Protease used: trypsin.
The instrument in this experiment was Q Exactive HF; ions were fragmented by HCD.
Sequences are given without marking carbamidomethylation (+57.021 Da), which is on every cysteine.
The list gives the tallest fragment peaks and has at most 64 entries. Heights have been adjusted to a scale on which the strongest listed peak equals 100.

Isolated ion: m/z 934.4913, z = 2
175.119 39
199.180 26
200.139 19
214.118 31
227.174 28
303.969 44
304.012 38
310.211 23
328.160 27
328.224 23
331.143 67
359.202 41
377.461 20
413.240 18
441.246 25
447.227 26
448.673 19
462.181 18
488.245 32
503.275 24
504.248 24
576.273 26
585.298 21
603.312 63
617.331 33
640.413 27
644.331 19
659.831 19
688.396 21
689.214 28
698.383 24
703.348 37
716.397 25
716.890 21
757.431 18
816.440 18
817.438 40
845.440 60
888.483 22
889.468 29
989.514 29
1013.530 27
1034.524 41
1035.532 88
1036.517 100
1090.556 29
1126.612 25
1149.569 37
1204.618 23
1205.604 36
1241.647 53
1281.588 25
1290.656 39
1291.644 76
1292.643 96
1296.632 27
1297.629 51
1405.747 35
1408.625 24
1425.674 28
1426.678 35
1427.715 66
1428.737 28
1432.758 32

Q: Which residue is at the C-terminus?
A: Arginine, written R.

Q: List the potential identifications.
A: NVNLWDLQQLGVEPSR (confident)

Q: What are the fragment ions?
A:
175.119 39 y1
199.180 26 ?
200.139 19 ?
214.118 31 b2
227.174 28 ?
303.969 44 ?
304.012 38 ?
310.211 23 ?
328.160 27 b3
328.224 23 ?
331.143 67 ?
359.202 41 y3
377.461 20 ?
413.240 18 ?
441.246 25 b4
447.227 26 ?
448.673 19 ?
462.181 18 ?
488.245 32 y4
503.275 24 ?
504.248 24 ?
576.273 26 ?
585.298 21 ?
603.312 63 ?
617.331 33 ?
640.413 27 ?
644.331 19 y6
659.831 19 ?
688.396 21 ?
689.214 28 ?
698.383 24 ?
703.348 37 ?
716.397 25 ?
716.890 21 ?
757.431 18 y7
816.440 18 ?
817.438 40 ?
845.440 60 ?
888.483 22 ?
889.468 29 ?
989.514 29 ?
1013.530 27 y9
1034.524 41 ?
1035.532 88 ?
1036.517 100 ?
1090.556 29 ?
1126.612 25 y10
1149.569 37 ?
1204.618 23 ?
1205.604 36 ?
1241.647 53 y11
1281.588 25 ?
1290.656 39 ?
1291.644 76 ?
1292.643 96 ?
1296.632 27 ?
1297.629 51 ?
1405.747 35 ?
1408.625 24 ?
1425.674 28 ?
1426.678 35 ?
1427.715 66 y12
1428.737 28 ?
1432.758 32 ?

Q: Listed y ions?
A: y1, y3, y4, y6, y7, y9, y10, y11 and y12.